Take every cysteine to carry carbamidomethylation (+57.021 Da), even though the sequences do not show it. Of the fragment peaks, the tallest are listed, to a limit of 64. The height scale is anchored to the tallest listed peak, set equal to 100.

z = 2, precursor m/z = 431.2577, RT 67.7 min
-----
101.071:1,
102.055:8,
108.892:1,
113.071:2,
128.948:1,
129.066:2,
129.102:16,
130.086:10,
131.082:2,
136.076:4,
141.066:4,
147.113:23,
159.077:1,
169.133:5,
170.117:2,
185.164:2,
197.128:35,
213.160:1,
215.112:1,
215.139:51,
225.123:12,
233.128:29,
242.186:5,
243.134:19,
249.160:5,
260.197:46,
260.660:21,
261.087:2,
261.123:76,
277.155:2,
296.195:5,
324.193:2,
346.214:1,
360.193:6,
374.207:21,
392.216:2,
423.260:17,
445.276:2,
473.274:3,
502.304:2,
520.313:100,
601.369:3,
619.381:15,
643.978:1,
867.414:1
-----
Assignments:
- a(1), 102.055
- y(1)-H2O, 129.102
- y(1)-NH3, 130.086
- imm Y, 136.076
- y(1), 147.113
- internal VP-CO, 169.133
- internal LV-CO, 185.164
- internal VP, 197.128
- internal LV, 213.160
- a(2), 215.139
- b(2)-H2O, 225.123
- internal PY-CO, 233.128
- y(2)-H2O, 242.186
- b(2), 243.134
- internal YI-CO, 249.160
- y(2), 260.197
- y(4)++, 260.660
- internal PY, 261.123
- internal YI, 277.155
- b(3)-H2O, 324.193
- internal VPY, 360.193
- internal PYI, 374.207
- y(3), 423.260
- internal LVPY, 473.274
- y(4)-H2O, 502.304
- y(4), 520.313
- y(5), 619.381
Matches:
1. ELVPYIK [high, 99%]
Theoretical neutral mass: 860.5008 Da
Mass error: +0.1 ppm
Intensity explained: 94%
Bond coverage: 5 of 6
Precursor neutral mass: 860.501 Da
Order not fixed by the main ion series: E1-L2

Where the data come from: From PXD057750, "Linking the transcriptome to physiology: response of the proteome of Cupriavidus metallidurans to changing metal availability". The sample was sourced from Cupriavidus metallidurans CH34. Sample details: medium: Tris-buffered mineral salt medium with sodium gluconate. Digestion protease: trypsin. Fragmentation: HCD; instrument: Orbitrap Exploris 480.